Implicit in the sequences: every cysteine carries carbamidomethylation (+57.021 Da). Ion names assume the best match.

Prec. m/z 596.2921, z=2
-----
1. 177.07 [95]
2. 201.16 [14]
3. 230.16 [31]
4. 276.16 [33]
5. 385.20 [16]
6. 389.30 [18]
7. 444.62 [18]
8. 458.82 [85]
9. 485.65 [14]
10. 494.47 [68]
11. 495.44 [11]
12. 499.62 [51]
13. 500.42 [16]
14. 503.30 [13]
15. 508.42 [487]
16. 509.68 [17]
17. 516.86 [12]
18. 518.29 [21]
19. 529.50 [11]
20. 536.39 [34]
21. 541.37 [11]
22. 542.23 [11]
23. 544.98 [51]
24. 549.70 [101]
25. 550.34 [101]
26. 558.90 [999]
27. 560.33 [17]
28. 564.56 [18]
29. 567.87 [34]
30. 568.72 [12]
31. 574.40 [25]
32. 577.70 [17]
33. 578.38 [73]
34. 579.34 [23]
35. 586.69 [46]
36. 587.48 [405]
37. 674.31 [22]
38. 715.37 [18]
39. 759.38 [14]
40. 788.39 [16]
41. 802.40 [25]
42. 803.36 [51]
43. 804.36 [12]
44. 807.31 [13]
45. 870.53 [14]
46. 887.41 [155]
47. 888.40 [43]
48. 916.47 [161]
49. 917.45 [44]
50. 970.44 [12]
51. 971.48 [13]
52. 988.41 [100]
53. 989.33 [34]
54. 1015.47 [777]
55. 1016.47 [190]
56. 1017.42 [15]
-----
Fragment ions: y2 177.07, y3 276.16, b7^2+ 458.82, b8^2+ 508.42, y5 518.29, b9^2+ 558.90, prec-18^2+ 587.48, b5 674.31, b6 803.36, b6 M+1 804.36, b7 916.47, b8 1015.47, b8 M+1 1016.47
Peptide candidates:
1. KQQCEELVTG (confidence 0.99)
PTMs: only the fixed ones; Elemental formula: C48H82N14O19S; Calculated mass: 1190.5601 Da; Precursor error: +8.0 ppm; Share of listed intensity explained: 70%; Backbone bonds with an ion: 5 of 9; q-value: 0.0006; Measured neutral mass: 1190.570 Da; Termini: one end was not made by the enzyme; Residues the ladder does not order: K1-E5

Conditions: The sample: run type: standard; material: synthetic tryptic peptide pool. Recorded with CID fragmentation (instrument: Orbitrap Fusion ETD). MS2 resolution: low (0.5 m/z tolerance). Material: synthetic peptides.